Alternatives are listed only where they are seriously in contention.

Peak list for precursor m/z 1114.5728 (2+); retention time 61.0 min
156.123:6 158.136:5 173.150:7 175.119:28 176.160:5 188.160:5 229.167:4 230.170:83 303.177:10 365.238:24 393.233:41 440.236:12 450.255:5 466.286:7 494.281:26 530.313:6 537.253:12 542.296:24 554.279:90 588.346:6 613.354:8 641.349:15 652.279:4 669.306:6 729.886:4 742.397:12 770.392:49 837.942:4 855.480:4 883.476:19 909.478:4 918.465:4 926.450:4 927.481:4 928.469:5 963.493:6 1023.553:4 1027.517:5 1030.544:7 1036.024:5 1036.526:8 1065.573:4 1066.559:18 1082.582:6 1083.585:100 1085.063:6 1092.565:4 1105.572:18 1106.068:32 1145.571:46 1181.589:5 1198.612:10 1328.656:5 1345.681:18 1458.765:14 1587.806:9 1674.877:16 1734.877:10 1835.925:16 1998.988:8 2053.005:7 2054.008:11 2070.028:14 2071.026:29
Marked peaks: y1 +R at 175.12 | y2 +Q at 303.18 | y3 +H at 440.24 | y4 +N at 554.28 | y5 +D at 669.31 | y7 +GK(+229.16) at 1083.59 | y7 2+ at 542.30 | y8 +D at 1198.61 | y9 +F at 1345.68 | y10 +I at 1458.77 | y10 2+ at 729.89 | y11 +E at 1587.81 | y12 +F at 1734.88 | y13 +T at 1835.93 | y13 2+ at 918.47 | b1 +(+229.16)-Y at 393.23 | b2 +T at 494.28 | b3 +F at 641.35 | b4 +E at 770.39 | b5 +I at 883.48 | b6 +F at 1030.54 | b7 +D at 1145.57 | b10 +GK(+229.16)D at 1674.88 | b10 2+ at 837.94 | b12 2+ +NH at 963.49 | b13 2+ +Q at 1027.52 | y4-NH3 at 537.25 | y5-NH3 at 652.28 | y7-H2O at 1065.57 | y7-NH3 at 1066.56 | y8-NH3 at 1181.59 | y9-NH3 at 1328.66 | a1 at 365.24 | a2 at 466.29 | a3 at 613.35 | a4 at 742.40 | a5 at 855.48 | prec-H2O 2+ at 1105.57 | prec-NH3 2+ at 1106.07 | int. DGK(+229.16) at 530.31 | tag ion at 230.17
Proposed sequence: (+229.16)-YTFEIFDGK(+229.16)DNHQR
Conf.: almost certain
Next best: none
Mods: a TMT 6/10/11-plex tag on the N-terminus and a TMT 6/10/11-plex tag on K9 | Intensity explained: 84% | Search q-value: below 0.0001 | Protein: Myomesin 2 (MYOM2, F7AS17) | Measured neutral mass: 2227.131 Da | Order not fixed by the main ion series: G8-K9

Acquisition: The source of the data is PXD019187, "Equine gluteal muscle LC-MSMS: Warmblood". The sample was taken from Equus caballus. Digested with trypsin. Spectrometer: Q Exactive HF.